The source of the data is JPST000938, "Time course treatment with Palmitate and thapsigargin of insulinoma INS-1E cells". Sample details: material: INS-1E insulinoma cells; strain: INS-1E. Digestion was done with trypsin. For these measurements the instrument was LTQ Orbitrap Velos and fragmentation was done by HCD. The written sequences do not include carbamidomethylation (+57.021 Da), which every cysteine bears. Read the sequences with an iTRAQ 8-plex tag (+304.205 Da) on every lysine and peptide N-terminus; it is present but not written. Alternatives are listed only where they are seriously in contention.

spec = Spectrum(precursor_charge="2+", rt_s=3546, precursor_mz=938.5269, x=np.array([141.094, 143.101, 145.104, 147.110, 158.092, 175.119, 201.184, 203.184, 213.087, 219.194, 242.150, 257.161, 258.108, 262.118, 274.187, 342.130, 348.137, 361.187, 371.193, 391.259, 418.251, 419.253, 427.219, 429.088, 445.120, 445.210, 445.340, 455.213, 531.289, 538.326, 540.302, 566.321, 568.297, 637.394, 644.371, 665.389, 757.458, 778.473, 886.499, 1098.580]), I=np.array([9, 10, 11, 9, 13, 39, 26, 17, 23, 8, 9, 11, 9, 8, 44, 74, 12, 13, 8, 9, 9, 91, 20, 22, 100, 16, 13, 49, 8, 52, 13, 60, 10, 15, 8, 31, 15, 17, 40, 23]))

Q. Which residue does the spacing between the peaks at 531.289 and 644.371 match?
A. The observed gap, 113.082, agrees with the residue mass of leucine or isoleucine (L/I), 113.084.

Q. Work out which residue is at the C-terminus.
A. Arginine, R.

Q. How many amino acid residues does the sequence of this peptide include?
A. Residues: 13.

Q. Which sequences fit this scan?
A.
1) NFVLPDEIIQEVR 99%

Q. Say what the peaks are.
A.
| m/z | ion |
|---|---|
| 158.092 | y1-NH3 |
| 175.119 | y1 |
| 213.087 | PD internal |
| 242.150 | IQ internal |
| 257.161 | y2-NH3 |
| 258.108 | QE internal |
| 274.187 | y2 |
| 342.130 | PDE internal |
| 371.193 | IQE internal |
| 391.259 | a1 |
| 419.253 | b1 |
| 455.213 | LPDE internal |
| 531.289 | y4 |
| 538.326 | a2 |
| 566.321 | b2 |
| 568.297 | PDEII internal |
| 637.394 | a3 |
| 644.371 | y5 |
| 665.389 | b3 |
| 757.458 | y6 |
| 778.473 | b4 |
| 886.499 | y7 |
| 1098.580 | y9 |

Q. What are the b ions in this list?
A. b1, b2, b3 and b4.